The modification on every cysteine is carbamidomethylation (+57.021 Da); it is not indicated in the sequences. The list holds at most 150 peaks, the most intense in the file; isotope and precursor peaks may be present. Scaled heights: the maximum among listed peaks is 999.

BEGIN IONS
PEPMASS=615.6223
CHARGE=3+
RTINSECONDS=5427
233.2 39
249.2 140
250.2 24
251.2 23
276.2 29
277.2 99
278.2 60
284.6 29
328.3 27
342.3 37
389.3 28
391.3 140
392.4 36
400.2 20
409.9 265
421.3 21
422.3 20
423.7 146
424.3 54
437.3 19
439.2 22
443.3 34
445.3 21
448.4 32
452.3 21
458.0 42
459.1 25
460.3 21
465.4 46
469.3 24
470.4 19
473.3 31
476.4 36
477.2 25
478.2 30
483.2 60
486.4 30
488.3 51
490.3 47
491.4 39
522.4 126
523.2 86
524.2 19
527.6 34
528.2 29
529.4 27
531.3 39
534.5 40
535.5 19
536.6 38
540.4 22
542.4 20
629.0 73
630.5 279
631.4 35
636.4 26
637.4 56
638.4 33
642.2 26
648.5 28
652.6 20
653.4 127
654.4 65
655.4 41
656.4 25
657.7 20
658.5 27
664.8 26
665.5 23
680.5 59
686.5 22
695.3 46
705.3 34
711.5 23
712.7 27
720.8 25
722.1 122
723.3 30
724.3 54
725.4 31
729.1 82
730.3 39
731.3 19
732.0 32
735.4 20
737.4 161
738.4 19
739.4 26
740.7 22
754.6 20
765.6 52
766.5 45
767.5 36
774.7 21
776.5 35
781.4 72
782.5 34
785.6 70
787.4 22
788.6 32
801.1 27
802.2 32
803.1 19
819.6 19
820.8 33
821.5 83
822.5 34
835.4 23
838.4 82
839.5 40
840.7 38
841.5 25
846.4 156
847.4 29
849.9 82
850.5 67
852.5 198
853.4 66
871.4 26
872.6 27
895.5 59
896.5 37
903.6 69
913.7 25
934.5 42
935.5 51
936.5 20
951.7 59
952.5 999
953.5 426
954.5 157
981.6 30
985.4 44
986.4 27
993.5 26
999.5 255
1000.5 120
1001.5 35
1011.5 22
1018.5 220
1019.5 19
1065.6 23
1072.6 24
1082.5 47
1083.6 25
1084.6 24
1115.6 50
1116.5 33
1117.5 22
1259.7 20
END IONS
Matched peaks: 276.2 -> y2 | 389.3 -> y3 | 423.7 -> b7^2 | 439.2 -> b4 | 630.5 -> y10^2 | 680.5 -> y5 | 729.1 -> b12^2 | 737.4 -> y6 | 738.4 -> y6 M+1 | 846.4 -> b7 | 847.4 -> b7 M+1 | 849.9 -> b14^2 | 852.5 -> y7 | 853.4 -> y7 M+1 | 993.5 -> b8 | 999.5 -> y8 | 1000.5 -> y8 M+1
Suggested sequence: HITSM(+15.99)PYFDGYQLEK
ID confidence: very strong
PTMs: oxidation on M5 | Molecular formula: C84H121N19O26S | Calculated monoisotopic mass: 1843.8451 Da | Organism: Bdellovibrio bacteriovorus | Measured neutral mass: 1843.845 Da | Order not shown by the fragments: H1-S4, P6-Y7, Y11-Q12

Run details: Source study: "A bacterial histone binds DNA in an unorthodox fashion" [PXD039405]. Sample details: organism: Bdellovibrio bacteriovorus; material: cells; extract: sucrose gradient top fraction (soluble cytosolic proteins); method: LTQ Orbitrap Velos, CID, 120 min stepped gradient. The peptides come from proteins digested with trypsin. Fragmentation: CID. MS2 resolution: low (0.5 m/z tolerance).